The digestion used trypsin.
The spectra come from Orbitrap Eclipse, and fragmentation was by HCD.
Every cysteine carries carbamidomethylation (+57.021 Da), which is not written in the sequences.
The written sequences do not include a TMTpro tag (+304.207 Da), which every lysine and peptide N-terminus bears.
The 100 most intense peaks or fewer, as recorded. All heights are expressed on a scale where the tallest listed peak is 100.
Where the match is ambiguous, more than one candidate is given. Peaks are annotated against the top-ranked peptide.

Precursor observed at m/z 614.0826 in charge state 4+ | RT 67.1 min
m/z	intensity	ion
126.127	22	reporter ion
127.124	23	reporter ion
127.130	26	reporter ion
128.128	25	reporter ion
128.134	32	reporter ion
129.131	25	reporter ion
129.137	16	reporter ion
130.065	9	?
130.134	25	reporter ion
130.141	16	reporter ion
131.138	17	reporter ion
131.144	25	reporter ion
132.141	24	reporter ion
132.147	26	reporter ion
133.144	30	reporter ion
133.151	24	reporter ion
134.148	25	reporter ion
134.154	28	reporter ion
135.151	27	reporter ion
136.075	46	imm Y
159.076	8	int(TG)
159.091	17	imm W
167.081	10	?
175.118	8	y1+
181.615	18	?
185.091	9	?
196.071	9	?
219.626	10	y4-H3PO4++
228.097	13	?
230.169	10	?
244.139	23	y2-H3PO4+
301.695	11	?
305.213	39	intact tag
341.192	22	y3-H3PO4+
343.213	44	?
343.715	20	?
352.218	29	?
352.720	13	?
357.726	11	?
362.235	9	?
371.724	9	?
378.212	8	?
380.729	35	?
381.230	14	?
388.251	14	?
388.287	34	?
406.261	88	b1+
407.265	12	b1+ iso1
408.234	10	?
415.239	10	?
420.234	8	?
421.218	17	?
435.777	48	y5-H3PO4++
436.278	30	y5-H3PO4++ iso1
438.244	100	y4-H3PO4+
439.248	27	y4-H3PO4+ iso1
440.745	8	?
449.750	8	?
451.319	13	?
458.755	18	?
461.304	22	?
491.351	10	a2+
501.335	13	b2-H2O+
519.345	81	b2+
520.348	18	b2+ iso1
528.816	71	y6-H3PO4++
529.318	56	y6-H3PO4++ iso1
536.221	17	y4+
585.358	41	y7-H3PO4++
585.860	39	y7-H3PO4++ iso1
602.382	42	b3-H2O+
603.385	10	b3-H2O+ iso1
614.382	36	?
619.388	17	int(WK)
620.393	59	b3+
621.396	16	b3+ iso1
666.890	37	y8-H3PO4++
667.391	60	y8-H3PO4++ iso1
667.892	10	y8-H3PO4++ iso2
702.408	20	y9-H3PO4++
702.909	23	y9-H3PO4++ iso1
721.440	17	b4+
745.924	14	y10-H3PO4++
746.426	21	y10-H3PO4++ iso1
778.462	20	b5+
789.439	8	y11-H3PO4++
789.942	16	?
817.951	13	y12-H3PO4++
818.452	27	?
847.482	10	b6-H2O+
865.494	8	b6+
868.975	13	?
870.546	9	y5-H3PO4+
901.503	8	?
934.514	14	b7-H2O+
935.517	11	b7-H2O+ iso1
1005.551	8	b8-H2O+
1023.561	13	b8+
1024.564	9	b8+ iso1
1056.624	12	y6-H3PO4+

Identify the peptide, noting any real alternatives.
TLTTGSSAYLWKPPS[+79.9663]R - 99%